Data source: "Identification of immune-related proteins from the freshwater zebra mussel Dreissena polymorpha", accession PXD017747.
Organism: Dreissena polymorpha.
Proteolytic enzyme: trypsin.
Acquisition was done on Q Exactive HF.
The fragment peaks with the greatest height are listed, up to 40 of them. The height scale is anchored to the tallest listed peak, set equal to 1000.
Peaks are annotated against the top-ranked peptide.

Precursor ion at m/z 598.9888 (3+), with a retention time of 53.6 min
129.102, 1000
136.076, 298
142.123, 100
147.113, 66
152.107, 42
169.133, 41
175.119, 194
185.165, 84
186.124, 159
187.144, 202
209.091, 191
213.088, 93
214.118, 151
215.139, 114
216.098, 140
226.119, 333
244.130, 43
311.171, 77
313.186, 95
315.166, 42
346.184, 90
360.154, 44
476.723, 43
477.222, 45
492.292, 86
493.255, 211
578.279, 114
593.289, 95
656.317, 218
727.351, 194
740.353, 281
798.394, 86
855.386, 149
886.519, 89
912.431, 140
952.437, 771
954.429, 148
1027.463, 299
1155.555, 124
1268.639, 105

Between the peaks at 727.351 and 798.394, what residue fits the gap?
Gap: 71.043 | Match: alanine (A) | Residue mass: 71.037

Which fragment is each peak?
{"175.119": "y1", "346.184": "y3", "493.255": "y4", "656.317": "y5", "727.351": "y6", "798.394": "y7", "912.431": "y8", "1027.463": "y9", "1155.555": "y10", "578.279": "y10 2+", "1268.639": "y11", "215.139": "b2", "311.171": "b3-H2O", "187.144": "a2", "313.186": "int NVV", "315.166": "int TNV", "136.076": "immonium Y"}

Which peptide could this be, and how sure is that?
{"LTNVVLKDNAAYFNGR": 0.99}